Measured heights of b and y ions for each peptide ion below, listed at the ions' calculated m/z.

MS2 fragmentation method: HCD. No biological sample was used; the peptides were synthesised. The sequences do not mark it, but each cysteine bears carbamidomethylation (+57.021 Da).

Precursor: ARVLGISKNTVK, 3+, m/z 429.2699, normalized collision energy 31
147.11 <45.0> "y1"
228.15 <6.0> "b2"
246.18 <6.0> "y2"
249.16 <2.0> "b5^2"
295.19 <4.0> "y5^2"
327.21 <10.0> "b3"
338.70 <25.0> "y6^2"
347.23 <6.0> "y3"
349.22 <2.0> "b7^2"
395.25 <3.0> "y7^2"
413.27 <2.0> "b8^2"
423.76 <3.0> "y8^2"
440.30 <12.0> "b4"
461.27 <27.0> "y4"
470.29 <10.0> "b9^2"
480.30 <3.0> "y9^2"
497.32 <100.0> "b5"
520.81 <18.0> "b10^2"
529.83 <2.0> "y10^2"
570.35 <5.0> "b11^2"
589.37 <11.0> "y5"
610.40 <31.0> "b6"
676.40 <37.0> "y6"
697.44 <12.0> "b7"
825.53 <5.0> "b8"
846.50 <3.0> "y8"
939.57 <1.0> "b9"

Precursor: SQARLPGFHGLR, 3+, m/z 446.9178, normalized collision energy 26
175.12 <6.0> "y1"
216.10 <13.0> "b2"
222.12 <1.0> "b4^2"
241.65 <45.0> "y4^2"
278.66 <2.0> "b5^2"
288.20 <2.0> "y2"
315.18 <9.0> "y5^2"
345.22 <49.0> "y3"
355.70 <2.0> "b7^2"
392.22 <13.0> "y7^2"
429.24 <13.0> "b8^2"
443.24 <7.0> "b4"
448.76 <3.0> "y8^2"
482.28 <36.0> "y4"
497.76 <9.0> "b9^2"
526.28 <3.0> "b10^2"
526.81 <7.0> "y9^2"
556.32 <14.0> "b5"
562.33 <100.0> "y10^2"
626.36 <12.0> "y11^2"
629.35 <5.0> "y5"
686.37 <13.0> "y6"
710.39 <23.0> "b7"
783.43 <8.0> "y7"
857.46 <32.0> "b8"

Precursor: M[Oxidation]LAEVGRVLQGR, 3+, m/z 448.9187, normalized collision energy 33
175.12 <4.0> "y1"
232.14 <2.0> "y2"
261.13 <6.0> "b2"
332.16 <3.0> "b3"
360.20 <5.0> "y3"
393.24 <18.0> "y7^2"
442.77 <30.0> "y8^2"
473.28 <5.0> "y4"
507.30 <30.0> "y9^2"
542.81 <100.0> "y10^2"
572.35 <6.0> "y5"
599.36 <26.0> "y11^2"

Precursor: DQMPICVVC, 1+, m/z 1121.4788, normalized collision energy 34
179.05 <30.5> "y1"
244.09 <100.0> "b2"
278.12 <59.8> "y2"
375.13 <41.5> "b3"
377.19 <2.4> "y3"
472.19 <17.1> "b4"
537.22 <17.1> "y4"
585.27 <19.5> "b5"
745.30 <7.3> "b6"
747.35 <23.2> "y6"
844.37 <9.8> "b7"
878.39 <3.7> "y7"
943.44 <2.4> "b8"

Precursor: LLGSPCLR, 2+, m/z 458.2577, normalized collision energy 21
227.18 <29.0> "b2"
273.15 <1.0> "y4^2"
284.20 <3.0> "b3"
371.23 <5.0> "b4"
401.72 <5.0> "y7^2"
545.29 <21.0> "y4"
632.32 <4.0> "y5"
689.34 <100.0> "y6"
802.42 <10.0> "y7"

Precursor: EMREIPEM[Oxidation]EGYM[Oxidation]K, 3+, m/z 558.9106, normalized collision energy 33
147.11 <12.0> "y1"
273.62 <2.0> "b4^2"
294.15 <13.0> "y2"
322.14 <5.0> "y5^2"
330.16 <3.0> "b5^2"
378.69 <8.0> "b6^2"
395.66 <5.0> "y6^2"
417.19 <7.0> "b3"
457.21 <6.0> "y3"
460.18 <6.0> "y7^2"
508.71 <26.0> "y8^2"
514.23 <26.0> "y4"
546.23 <48.0> "b4"
643.28 <19.0> "y5"
659.32 <100.0> "b5"
707.82 <2.0> "y11^2"
756.37 <3.0> "b6"
773.34 <6.0> "y12^2"
790.31 <20.0> "y6"
885.41 <25.0> "b7"
919.35 <11.0> "y7"
1016.41 <6.0> "y8"
1032.45 <2.0> "b8"

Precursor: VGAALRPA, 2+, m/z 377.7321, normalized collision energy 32
157.10 <24.0> "b2"
187.11 <10.0> "y2"
228.13 <6.0> "b3"
343.21 <7.0> "y3"
456.29 <18.0> "y4"
527.33 <27.0> "y5"
598.37 <28.0> "y6"
655.39 <100.0> "y7"

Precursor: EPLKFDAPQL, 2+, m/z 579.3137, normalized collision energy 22
132.10 <17.9> "y1"
260.16 <11.5> "y2"
340.19 <26.9> "b3"
357.21 <100.0> "y3"
428.25 <15.4> "y4"
449.74 <7.7> "b8^2"
513.77 <21.8> "b9^2"
543.28 <5.1> "y5"
690.35 <11.5> "y6"
730.38 <3.8> "b6"
801.41 <21.8> "b7"
818.44 <10.3> "y7"

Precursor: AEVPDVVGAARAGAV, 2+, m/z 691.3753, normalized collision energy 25
201.09 <27.0> "b2"
300.16 <13.0> "b3"
317.18 <1.0> "y4"
473.28 <2.0> "y5"
512.24 <3.0> "b5"
541.80 <100.0> "y12^2"
544.32 <5.0> "y6"
591.34 <19.0> "y13^2"
611.30 <10.0> "b6"
615.36 <4.0> "y7"
632.84 <2.0> "b14^2"
672.38 <27.0> "y8"
710.37 <5.0> "b7"
771.45 <19.0> "y9"
870.52 <4.0> "y10"
985.54 <3.0> "y11"
1082.60 <30.0> "y12"
1181.66 <1.0> "y13"

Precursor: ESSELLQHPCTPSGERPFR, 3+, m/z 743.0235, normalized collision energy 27
433.16 <2.3> "b4"
473.25 <4.5> "y8^2"
546.24 <6.8> "b5"
603.79 <4.5> "y10^2"
652.31 <100.0> "y11^2"
659.32 <4.5> "b6"
720.84 <59.1> "y12^2"
733.83 <9.1> "b13^2"
784.87 <45.5> "y13^2"
787.38 <2.3> "b7"
841.41 <47.7> "y14^2"
897.96 <22.7> "y15^2"
924.44 <11.4> "b8"
962.48 <9.1> "y16^2"
1005.99 <13.6> "y17^2"
1049.51 <4.5> "y18^2"

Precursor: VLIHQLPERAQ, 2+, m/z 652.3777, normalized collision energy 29
147.08 <4.0> "y1"
213.16 <24.0> "b2"
218.11 <2.0> "y2"
326.24 <3.0> "b3"
374.21 <4.0> "y3"
463.30 <21.0> "b4"
489.76 <100.0> "y8^2"
503.26 <2.0> "y4"
543.82 <6.0> "b9^2"
546.30 <34.0> "y9^2"
579.34 <6.0> "b10^2"
591.36 <25.0> "b5"
600.31 <69.0> "y5"
602.84 <10.0> "y10^2"
704.45 <21.0> "b6"
713.39 <45.0> "y6"
841.45 <49.0> "y7"
978.51 <26.0> "y8"
1091.60 <7.0> "y9"